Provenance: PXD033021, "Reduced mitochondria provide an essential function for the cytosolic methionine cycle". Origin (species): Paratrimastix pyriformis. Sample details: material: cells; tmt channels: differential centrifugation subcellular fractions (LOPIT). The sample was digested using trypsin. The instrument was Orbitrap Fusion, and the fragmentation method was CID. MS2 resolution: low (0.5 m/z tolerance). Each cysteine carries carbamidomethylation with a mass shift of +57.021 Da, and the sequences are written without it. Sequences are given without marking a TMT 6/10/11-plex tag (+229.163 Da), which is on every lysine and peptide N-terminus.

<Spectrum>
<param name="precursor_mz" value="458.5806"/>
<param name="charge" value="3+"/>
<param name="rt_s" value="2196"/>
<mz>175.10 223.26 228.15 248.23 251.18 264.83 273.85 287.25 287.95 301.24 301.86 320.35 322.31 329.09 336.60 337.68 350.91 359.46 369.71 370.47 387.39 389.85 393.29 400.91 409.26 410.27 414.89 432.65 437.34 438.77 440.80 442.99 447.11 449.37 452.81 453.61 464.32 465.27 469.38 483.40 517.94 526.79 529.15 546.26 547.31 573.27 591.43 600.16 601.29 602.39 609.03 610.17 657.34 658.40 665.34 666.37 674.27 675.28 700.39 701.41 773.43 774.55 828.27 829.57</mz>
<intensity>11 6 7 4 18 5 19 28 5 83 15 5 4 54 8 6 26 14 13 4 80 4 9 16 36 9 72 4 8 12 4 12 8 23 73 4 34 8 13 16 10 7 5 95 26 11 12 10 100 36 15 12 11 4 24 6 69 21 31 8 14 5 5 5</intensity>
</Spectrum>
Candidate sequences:
  YAHVQHSFR	very strong
Monoisotopic mass: 1372.7203 Da | Mass error: -0.2 ppm | Matched intensity: 72% | Bond coverage: 8 of 8 | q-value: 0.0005 | Protein's organism: Paratrimastix pyriformis | Order not shown by the fragments: none
Matched peaks: {"b3": 601.29, "y4": 546.26, "b3 2+": 301.24, "y6 2+": 387.39, "parent-H2O 3+": 452.81, "b5 2+": 414.89, "y5": 674.27, "b3 13C": 602.39, "y3": 409.26, "b2": 464.32, "b4": 700.39, "y4 13C": 547.31, "b4 2+": 350.91, "y5 13C": 675.28, "y4 2+": 273.85, "b6 2+": 483.40, "y6": 773.43, "b8-H2O 2+": 591.43, "y5-NH3": 657.34, "y1": 175.10, "a3": 573.27, "b8 2+": 600.16, "b7-H2O 2+": 517.94, "b1": 393.29, "y3 13C": 410.27, "b4 13C": 701.41, "b2 13C": 465.27, "b7 2+": 526.79, "y6 13C": 774.55, "y5-NH3 13C": 658.40}